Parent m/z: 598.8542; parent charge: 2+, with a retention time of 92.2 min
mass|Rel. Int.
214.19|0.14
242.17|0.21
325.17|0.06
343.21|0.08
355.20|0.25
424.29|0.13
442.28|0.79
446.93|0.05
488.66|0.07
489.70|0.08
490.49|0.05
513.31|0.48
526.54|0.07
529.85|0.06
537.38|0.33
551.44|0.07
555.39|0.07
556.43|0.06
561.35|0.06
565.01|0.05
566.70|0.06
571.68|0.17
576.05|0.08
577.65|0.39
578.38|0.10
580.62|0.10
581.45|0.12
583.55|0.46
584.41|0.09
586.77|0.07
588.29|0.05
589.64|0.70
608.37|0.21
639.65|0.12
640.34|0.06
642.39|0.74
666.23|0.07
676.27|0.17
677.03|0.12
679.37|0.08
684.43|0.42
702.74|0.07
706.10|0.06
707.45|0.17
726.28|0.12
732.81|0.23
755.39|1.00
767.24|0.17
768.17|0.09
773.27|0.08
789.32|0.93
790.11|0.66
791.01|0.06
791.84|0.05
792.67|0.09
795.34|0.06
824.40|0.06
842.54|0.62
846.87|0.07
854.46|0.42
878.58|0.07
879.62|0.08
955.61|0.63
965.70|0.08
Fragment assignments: 513.31 = y5; 642.39 = y6; 842.54 = y8; 955.61 = y9; 242.17 = b2; 355.20 = b3; 555.39 = b5; 684.43 = b6; 965.70 = b9; 537.38 = b5-H2O; 214.19 = a2 or y2-H2O; 424.29 = b4-H2O or y4-H2O; 442.28 = y4 or b4; 755.39 = y7 or b7; 589.64 = prec-H2O++
Peptide call: (cam)-AILSLEAPIGR
Certainty: likely

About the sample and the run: This one is from Staphylococcus aureus subsp. aureus str. Newman. Sample conditions: strain: Newman; material: cells; medium: chemically defined medium without methionine; treatment: methionine addition after methionine deprivation; dose: 10 mM methionine; time: 240 min after methionine addition; method: Orbitrap Elite, label-free. Proteins were subjected to digestion with trypsin. Tandem mass spectra were obtained by CID. Fragment tolerance: 0.5 m/z.